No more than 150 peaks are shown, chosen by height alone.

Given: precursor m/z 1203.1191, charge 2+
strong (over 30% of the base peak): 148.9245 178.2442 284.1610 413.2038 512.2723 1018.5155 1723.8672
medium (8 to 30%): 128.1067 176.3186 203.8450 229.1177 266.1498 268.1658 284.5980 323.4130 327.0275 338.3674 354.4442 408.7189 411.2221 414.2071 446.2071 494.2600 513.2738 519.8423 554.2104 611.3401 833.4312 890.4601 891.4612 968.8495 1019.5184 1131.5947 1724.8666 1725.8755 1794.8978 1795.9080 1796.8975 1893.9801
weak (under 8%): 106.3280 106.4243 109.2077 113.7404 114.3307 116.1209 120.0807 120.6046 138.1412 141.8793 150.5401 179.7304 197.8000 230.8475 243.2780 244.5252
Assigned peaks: 833.4312 -> y9, 890.4601 -> y10, 1018.5155 -> y12, 1131.5947 -> y13, 1723.8672 -> y18, 1794.8978 -> y19, 1893.9801 -> y20, 284.1610 -> b2, 413.2038 -> b3, 512.2723 -> b4, 611.3401 -> b5, 266.1498 -> b2-H2O, 494.2600 -> b4-H2O, 128.1067 -> a1, 229.1177 -> internal-EV, 268.1658 -> internal-VAP, 446.2071 -> internal-PSFN, 120.0807 -> immonium F, 414.2071 -> b3 isotope, 513.2738 -> b4 isotope, 891.4612 -> y10 isotope, 1019.5184 -> y12 isotope, 1724.8666 -> y18 isotope, 1725.8755 -> y18 2nd isotope, 1795.9080 -> y19 isotope, 1796.8975 -> y19 2nd isotope
Peptide candidates:
#1 (+42.01)-IQEVVAPSFNFLGAGGATTADVAK - 40%
#2 none of these - 60%
Measured neutral mass: 2404.224 Da

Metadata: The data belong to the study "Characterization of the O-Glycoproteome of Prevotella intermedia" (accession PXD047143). In terms of species, the sample is from Prevotella intermedia ATCC 25611 = DSM 20706. The sample: strain: ATCC 25611. Proteins were subjected to digestion with trypsin. The data come from Orbitrap Fusion Lumos.